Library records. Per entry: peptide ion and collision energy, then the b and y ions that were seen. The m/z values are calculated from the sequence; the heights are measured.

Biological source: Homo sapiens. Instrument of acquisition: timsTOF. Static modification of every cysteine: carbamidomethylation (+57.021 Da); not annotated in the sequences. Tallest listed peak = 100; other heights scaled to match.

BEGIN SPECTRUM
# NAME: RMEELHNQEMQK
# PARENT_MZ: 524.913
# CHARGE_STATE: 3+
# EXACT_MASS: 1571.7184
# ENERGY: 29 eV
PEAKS
584.264:100 = b9++
659.318:68 = b5
546.234:60 = b4
519.743:49 = b8++
649.784:38 = b10++
398.692:36 = b6++
796.377:33 = b6
777.356:31 = y6
457.711:21 = y7++
514.253:21 = y8++
713.814:18 = b11++
455.714:17 = b7++
406.212:14 = y3
417.191:12 = b3
910.420:12 = b7
389.182:9 = y6++
914.415:6 = y7
268.131:6 = y4++
663.313:6 = y5
578.774:5 = y9++
275.171:5 = y2
288.149:5 = b2
1038.479:4 = b8
1027.499:3 = y8
535.254:3 = y4
1298.562:3 = b10
1285.584:3 = y10
1167.521:3 = b9
643.296:3 = y10++
708.816:2 = y11++
END SPECTRUM

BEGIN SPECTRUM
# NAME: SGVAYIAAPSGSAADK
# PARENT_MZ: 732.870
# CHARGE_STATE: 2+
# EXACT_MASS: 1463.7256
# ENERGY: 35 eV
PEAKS
732.352:100 = y8
874.427:94 = y10
803.389:61 = y9
987.511:42 = y11
478.230:34 = b5
591.314:25 = b6
244.129:22 = b3
548.267:16 = y6
315.166:16 = b4
733.388:14 = b8
1150.574:12 = y12
491.246:11 = y5
635.299:9 = y7
1221.611:7 = y13
662.351:7 = b7
333.177:6 = y3
1132.563:4 = b13
404.214:4 = y4
830.441:3 = b9
END SPECTRUM

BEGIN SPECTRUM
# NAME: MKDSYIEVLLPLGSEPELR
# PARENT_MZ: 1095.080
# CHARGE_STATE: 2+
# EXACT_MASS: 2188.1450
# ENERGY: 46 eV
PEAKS
997.531:100 = y9
625.265:75 = b5
1192.628:70 = b10
738.349:65 = b6
514.298:62 = y4
1223.699:55 = y11
966.460:47 = b8
1079.544:36 = b9
END SPECTRUM

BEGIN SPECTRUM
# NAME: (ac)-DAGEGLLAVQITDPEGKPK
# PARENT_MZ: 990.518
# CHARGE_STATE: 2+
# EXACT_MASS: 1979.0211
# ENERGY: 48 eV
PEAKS
769.373:100 = b8
1112.595:98 = y10
244.166:63 = y2
1211.663:63 = y11
472.167:60 = b5
585.251:59 = b6
415.146:59 = b4
655.377:49 = y6
1395.784:49 = y13
770.404:46 = y7
868.441:39 = b9
698.336:36 = b7
1282.700:36 = y12
871.452:34 = y8
984.536:32 = y9
END SPECTRUM

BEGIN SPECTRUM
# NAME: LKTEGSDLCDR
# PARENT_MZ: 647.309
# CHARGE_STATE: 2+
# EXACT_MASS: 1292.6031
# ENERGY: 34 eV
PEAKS
1052.431:100 = y9
822.341:78 = y7
951.384:40 = y8
450.177:22 = y3
472.277:20 = b4
290.146:17 = y2
563.261:15 = y4
529.298:15 = b5
765.320:12 = y6
678.288:11 = y5
242.186:11 = b2
1119.499:10 = b10
616.330:9 = b6
1004.472:8 = b9
343.234:8 = b3
731.357:7 = b7
END SPECTRUM

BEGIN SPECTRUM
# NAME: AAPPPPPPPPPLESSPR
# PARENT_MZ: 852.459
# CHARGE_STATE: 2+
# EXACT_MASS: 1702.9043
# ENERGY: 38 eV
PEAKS
628.345:100 = b7
725.398:76 = b8
531.293:71 = b6
1173.626:68 = y11
1464.785:66 = y14
1270.679:64 = y12
882.468:56 = y8
1367.732:56 = y13
1076.573:24 = y10
END SPECTRUM

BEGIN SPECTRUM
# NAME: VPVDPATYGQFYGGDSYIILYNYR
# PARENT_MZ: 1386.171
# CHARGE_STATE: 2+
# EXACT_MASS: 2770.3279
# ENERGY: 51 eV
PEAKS
841.457:100 = y6
615.289:92 = y4
1338.636:88 = b12
411.224:79 = b4
338.182:74 = y2
579.314:73 = b6
1117.604:72 = y8
843.425:61 = b8
728.373:60 = y5
1028.505:55 = b10
680.361:46 = b7
1204.636:39 = y9
954.541:28 = y7
1175.573:28 = b11
1596.769:25 = y13
END SPECTRUM

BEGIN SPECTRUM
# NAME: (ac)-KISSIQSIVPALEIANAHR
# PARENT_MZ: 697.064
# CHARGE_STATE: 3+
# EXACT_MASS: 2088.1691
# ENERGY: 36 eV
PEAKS
546.301:100 = y10++
923.506:56 = y8
568.295:41 = y5
681.379:37 = y6
994.543:33 = y9
1091.596:31 = y10
595.836:28 = y11++
796.967:27 = b15++
383.215:25 = y3
699.404:25 = b6
899.520:21 = b8
652.378:19 = y12++
571.345:19 = b5
998.588:18 = b9
810.422:15 = y7
END SPECTRUM